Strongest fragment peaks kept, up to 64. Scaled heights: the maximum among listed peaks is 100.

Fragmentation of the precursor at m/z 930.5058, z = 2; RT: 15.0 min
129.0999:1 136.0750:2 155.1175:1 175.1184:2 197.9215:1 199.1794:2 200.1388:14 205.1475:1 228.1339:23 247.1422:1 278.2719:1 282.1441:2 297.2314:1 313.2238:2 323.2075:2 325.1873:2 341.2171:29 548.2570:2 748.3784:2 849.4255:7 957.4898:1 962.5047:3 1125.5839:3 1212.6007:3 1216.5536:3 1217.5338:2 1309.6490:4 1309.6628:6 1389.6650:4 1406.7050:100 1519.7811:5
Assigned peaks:
  136.0750 immonium Y
  175.1184 y1
  200.1388 a2
  228.1339 b2
  282.1441 int(PPS)
  313.2238 a3
  323.2075 b3-H2O
  341.2171 b3
  548.2570 y4
  748.3784 y6
  849.4255 y7
  962.5047 y8
  1125.5839 y9
  1212.6007 y10
  1309.6628 y11
  1389.6650 y12-NH3
  1406.7050 y12
  1519.7811 y13
Top hit: NLIIPPSYLTSINQMR - 99%
Mods: none
Molecular formula: C83H138N22O24S
Theoretical neutral mass: 1858.9975 Da
Mass error: -0.2 ppm
Share of listed intensity explained: 90%
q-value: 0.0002
Neutral mass: 1858.997 Da
Order not fixed by the main ion series: N1-L2, S11-I12, N13-M15

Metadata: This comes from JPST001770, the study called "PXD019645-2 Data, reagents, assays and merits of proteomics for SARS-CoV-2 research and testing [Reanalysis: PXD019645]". Proteolytic enzyme: trypsin. Note that the instrument was Orbitrap Fusion Lumos.